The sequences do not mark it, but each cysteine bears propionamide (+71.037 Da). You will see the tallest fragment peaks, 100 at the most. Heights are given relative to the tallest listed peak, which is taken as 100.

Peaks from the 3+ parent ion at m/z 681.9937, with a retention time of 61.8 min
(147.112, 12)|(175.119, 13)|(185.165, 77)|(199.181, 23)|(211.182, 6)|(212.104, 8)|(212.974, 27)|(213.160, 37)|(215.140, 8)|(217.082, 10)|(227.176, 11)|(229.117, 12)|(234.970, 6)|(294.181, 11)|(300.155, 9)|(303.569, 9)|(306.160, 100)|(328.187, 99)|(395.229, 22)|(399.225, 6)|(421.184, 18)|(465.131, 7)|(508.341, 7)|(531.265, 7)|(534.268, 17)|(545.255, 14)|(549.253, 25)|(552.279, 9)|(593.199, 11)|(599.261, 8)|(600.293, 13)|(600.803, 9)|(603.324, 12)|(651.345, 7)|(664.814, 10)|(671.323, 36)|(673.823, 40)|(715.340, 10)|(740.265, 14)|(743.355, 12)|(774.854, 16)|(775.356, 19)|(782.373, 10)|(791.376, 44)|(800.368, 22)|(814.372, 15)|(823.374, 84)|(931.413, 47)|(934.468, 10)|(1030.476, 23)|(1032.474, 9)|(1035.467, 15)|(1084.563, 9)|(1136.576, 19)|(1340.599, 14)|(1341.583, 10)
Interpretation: VLDAPGGGSM[Oxidation]LVMEHLDMR
ID confidence: 99%
Close rivals: n/a
Formula: C85H142N24O28S3
Monoisotopic mass: 2042.9588 Da
Intensity explained: 61%
Bonds covered: 12 of 18
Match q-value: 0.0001
Source protein: protein-ribulosamine 3-kinase (FN3KRP, Q0P592)
Location: 76-94
Neutral mass: 2042.959 Da
Stretches of unproven order: V1-L2, G6-L11
Fragment ions:
y1 175.119
a2 185.165
internal PGG 212.104
b2 213.160
internal LD 229.117
internal LDA 300.155
y2 306.160
b3 328.187
b4 399.225
y3 421.184
y4 534.268
y5 671.323
y14(2+) 774.854
y14(2+) isotope 775.356
y6-18 782.373
y15-64(2+) 791.376
y6 800.368
y15-18(2+) 814.372
y15(2+) 823.374
y7 931.413
y8 1030.476

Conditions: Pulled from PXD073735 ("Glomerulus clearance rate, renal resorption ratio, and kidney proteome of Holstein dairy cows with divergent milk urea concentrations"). The material is from Bos taurus. Experimental condition: strain: German Holstein; material: kidney cortex and medulla; medium: total mixed ration, 15% crude protein. For digestion, trypsin was used. Data acquired on Q Exactive HF.